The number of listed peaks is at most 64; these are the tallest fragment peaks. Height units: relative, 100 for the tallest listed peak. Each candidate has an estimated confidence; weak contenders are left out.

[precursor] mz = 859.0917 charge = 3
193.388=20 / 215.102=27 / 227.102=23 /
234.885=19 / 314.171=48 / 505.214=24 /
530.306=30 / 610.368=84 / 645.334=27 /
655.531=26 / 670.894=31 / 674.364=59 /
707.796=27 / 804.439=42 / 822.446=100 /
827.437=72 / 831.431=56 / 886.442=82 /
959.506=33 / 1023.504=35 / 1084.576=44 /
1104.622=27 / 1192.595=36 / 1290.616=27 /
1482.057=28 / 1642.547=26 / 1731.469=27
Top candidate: SDSQGIEVKVDGEFPGVSVDAGGGLR - 0.60
Observed mass: 2574.253 Da
Peaks accounted for: 530.306 (y6), 645.334 (y7), 831.431 (y9), 1084.576 (y12)

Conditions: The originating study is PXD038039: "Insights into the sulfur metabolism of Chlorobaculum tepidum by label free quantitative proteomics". Species sampled: Chlorobaculum tepidum TLS. Experimental condition: material: whole cell lysate; time: 40 hours post incubation. The digesting enzyme was trypsin. These are HCD spectra.